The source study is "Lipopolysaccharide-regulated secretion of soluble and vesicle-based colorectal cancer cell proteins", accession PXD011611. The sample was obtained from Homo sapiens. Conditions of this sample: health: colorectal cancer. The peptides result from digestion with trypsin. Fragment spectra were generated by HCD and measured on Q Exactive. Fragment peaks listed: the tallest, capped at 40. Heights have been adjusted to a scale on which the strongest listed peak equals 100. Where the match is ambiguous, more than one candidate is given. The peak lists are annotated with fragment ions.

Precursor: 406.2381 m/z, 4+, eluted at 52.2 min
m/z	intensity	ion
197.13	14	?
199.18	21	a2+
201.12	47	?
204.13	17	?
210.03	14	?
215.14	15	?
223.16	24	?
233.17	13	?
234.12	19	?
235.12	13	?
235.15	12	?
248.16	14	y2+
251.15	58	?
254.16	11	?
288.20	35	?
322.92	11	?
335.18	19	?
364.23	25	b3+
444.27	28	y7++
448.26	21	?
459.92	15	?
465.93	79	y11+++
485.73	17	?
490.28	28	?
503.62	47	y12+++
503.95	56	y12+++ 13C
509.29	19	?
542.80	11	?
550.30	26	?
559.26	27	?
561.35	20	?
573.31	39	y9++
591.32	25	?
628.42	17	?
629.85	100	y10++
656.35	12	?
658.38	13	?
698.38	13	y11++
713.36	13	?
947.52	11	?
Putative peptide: LLHIEELRELQTK (confidence 99%)
PTMs: none
Matched intensity: 41%
Backbone bonds with an ion: 6 of 12
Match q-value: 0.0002
Protein: RNA transcription, translation and transport factor protein (RTRAF, Q9Y224)
Organism: Homo sapiens